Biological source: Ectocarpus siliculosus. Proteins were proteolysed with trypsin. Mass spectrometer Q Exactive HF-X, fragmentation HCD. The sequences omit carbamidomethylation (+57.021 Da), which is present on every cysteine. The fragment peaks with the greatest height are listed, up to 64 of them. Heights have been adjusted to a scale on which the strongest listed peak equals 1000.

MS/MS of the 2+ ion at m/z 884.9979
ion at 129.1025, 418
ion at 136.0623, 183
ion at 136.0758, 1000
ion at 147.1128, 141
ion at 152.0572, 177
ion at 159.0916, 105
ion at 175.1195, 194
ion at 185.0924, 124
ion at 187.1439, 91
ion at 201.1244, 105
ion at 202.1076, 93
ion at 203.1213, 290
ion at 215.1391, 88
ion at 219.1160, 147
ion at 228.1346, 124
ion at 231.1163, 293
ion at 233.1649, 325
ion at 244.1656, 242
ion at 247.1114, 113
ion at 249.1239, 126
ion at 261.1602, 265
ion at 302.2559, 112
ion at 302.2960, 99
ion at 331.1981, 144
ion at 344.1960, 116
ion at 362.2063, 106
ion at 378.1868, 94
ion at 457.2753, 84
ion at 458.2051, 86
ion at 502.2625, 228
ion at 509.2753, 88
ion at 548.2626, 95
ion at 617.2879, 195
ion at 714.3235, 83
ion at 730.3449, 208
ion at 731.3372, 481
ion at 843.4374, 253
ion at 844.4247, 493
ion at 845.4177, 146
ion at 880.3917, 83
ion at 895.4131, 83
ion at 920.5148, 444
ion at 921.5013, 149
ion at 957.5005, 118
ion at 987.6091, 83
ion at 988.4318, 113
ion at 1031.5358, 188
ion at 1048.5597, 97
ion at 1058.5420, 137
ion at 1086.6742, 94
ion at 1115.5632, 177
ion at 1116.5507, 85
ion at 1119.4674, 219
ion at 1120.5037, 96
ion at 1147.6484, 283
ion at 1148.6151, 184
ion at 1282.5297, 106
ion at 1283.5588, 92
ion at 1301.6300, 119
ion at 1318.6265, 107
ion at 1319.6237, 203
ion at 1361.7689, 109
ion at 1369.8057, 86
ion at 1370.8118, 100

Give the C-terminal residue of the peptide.
K, lysine.

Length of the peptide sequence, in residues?
The peptide has 15 residues.

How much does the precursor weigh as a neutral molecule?
1767.981 Da, i.e. (m/z − 1.00728) × 2.

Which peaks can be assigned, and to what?
* 147.1128 = y1 +K
* 920.5148 = y8
* 1048.5597 = y9 +Q
* 1147.6484 = y10 +V
* 1361.7689 = y12 +TL
* 261.1602 = b2 +FI
* 509.2753 = b4 +FT
* 129.1025 = y1-H2O
* 1031.5358 = y9-NH3
* 233.1649 = a2

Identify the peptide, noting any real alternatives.
FIFTLVQPFLTSVEK [99%]

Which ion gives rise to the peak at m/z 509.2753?
The ion b4 accounts for m/z 509.2753: the first 4 residues (FIFT), charge 1+.

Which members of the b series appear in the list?
b2 and b4.

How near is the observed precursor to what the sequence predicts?
The calculated m/z comes out at 884.9978, for an error of +0.1 ppm.

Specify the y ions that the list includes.
y1, y8, y9, y10 and y12.